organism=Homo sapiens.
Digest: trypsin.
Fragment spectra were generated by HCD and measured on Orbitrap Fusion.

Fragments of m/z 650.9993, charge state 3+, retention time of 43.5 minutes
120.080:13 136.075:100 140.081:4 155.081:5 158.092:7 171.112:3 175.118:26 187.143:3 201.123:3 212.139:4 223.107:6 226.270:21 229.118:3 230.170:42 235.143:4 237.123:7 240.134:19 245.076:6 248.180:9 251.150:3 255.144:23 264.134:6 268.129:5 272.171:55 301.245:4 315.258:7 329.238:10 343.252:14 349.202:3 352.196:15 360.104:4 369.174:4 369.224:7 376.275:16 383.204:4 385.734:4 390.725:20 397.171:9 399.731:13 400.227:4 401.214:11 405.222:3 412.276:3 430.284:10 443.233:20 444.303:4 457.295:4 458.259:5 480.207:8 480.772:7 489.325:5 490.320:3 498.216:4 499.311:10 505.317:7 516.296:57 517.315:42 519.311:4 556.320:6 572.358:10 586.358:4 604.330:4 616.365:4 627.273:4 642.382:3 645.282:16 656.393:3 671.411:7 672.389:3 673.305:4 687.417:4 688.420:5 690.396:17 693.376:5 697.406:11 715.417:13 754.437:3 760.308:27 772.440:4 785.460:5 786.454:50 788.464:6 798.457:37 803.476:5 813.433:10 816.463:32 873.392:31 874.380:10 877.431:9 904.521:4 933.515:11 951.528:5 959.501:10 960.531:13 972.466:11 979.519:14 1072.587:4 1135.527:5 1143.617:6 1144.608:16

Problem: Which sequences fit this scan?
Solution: {"(+229.16)-VTSPTTYVLDEDEPR": "99%"}

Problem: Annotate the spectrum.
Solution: 136.075 = imm(Y); 272.171 = y(2)+; 230.170 = intact tag; 517.315 = b(3)+; 798.457 = b(6)-H2O+; 816.463 = b(6)+; 873.392 = y(7)+; 760.308 = y(6)+; 175.118 = y(1)+; 255.144 = y(2)-NH3+; 645.282 = y(5)+; 979.519 = b(7)+; 715.417 = b(5)+; 697.406 = b(5)-H2O+; 972.466 = y(8)+; 401.214 = y(3)+; 329.238 = b(1)+; 499.311 = b(3)-H2O+; 430.284 = b(2)+; 158.092 = y(1)-NH3+; 788.464 = a(6)+; 245.076 = int DE; 1135.527 = y(9)+; 951.528 = a(7)+; 489.325 = a(3)+; 360.104 = int DED; 627.273 = y(5)-H2O+; 383.204 = y(3)-H2O+; 687.417 = a(5)+; 301.245 = a(1)+; 201.123 = int LD-CO; 229.118 = int LD; 412.276 = b(2)-H2O+

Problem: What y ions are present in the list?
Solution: y1, y2, y3, y5, y6, y7, y8 and y9.

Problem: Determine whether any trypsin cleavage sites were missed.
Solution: Zero missed sites.

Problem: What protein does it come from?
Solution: Cytosolic carboxypeptidase 1 (AGTPBP1, Q9UPW5), residues 1166 to 1180.